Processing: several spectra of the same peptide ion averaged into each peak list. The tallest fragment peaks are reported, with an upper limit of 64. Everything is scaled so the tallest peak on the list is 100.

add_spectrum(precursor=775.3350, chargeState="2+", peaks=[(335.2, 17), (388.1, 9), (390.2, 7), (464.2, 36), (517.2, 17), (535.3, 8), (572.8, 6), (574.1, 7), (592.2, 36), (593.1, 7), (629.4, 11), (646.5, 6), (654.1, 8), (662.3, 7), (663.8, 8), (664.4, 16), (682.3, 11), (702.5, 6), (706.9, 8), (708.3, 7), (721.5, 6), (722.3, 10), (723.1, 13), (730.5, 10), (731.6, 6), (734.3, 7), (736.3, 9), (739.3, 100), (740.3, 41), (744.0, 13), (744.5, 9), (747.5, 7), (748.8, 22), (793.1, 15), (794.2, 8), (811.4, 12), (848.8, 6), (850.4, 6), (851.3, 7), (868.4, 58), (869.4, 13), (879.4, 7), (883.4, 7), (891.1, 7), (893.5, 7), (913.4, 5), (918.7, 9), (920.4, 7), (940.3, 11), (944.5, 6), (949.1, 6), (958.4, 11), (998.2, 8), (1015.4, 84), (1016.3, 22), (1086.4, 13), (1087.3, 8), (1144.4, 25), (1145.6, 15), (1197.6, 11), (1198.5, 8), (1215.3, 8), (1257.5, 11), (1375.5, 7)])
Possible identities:
1) EYLEFEFQEC[Carbamidomethyl]R: firm, 99%
Molecular formula: C69H96N16O23S
Monoisotopic mass: 1548.6555 Da
Species: Schizosaccharomyces pombe
Peak labels:
335.2	y2+
388.1	b3-H2O+
464.2	y3+
517.2	b4-H2O+
535.3	b4+
572.8	y8++
592.2	y4+
593.1	y4+ iso1
629.4	y9++
682.3	b5+
722.3	y5-NH3+
739.3	y5+
740.3	y5+ iso1
811.4	b6+
850.4	y6-H2O+
851.3	y6-NH3+
868.4	y6+
869.4	y6+ iso1
940.3	b7-H2O+
958.4	b7+
1015.4	y7+
1016.3	y7+ iso1
1086.4	b8+
1087.3	b8+ iso1
1144.4	y8+
1145.6	y8+ iso1
1257.5	y9+
1375.5	b10+

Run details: The sample comes from Schizosaccharomyces pombe. Dissociation method: CID. Fragments were measured at unit resolution, so match them within 0.5 m/z.